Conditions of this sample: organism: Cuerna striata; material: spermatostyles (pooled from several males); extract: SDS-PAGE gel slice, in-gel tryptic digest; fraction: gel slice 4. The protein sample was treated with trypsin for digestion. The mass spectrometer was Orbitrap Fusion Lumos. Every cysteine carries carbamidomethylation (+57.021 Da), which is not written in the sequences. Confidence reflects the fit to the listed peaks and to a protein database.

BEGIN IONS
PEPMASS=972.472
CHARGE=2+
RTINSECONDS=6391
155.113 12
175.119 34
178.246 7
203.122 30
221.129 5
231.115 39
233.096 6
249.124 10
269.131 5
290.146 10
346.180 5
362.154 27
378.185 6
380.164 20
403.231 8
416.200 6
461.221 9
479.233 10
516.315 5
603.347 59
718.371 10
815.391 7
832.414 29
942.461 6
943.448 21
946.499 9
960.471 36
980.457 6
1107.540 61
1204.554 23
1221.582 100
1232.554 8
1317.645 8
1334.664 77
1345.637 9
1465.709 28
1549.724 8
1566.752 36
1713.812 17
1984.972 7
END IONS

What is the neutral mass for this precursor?
Applying (m/z − 1.00728) × 2 yields 1942.929 Da.

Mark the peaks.
y1 = 175.119; a2 = 203.122; internal FT-CO = 221.129; b2 = 231.115; internal TM = 233.096; internal FT = 249.124; y2 = 290.146; internal TML = 346.180; internal MFT-H2O = 362.154; b3 = 378.185; internal MFT = 380.164; y3 = 403.231; b4-H2O = 461.221; b4 = 479.233; y4 = 516.315; y5 = 603.347; y6 = 718.371; y7-NH3 = 815.391; y7 = 832.414; y8-H2O = 942.461; y8-NH3 = 943.448; y8 = 960.471; y9 = 1107.540; y10-NH3 = 1204.554; y10 = 1221.582; y11-NH3 = 1317.645; y11 = 1334.664; y12 = 1465.709; y13-NH3 = 1549.724; y13 = 1566.752; y14 = 1713.812

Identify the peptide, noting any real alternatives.
VMFTMLNFQNDSLIDR
Probability: 0.99

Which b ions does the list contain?
b2, b3 and b4.

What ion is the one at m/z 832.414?
The ion y7 accounts for m/z 832.414: the last 7 residues (NDSLIDR), charge 1+.

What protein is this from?
EF-hand domain-containing protein (g.13584, A0A1B6FE75, Cuerna arida), residues 64 to 79.

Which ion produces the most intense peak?
m/z 1221.582 is identified as y10, representing the last 10 residues (NFQNDSLIDR), charge 1+.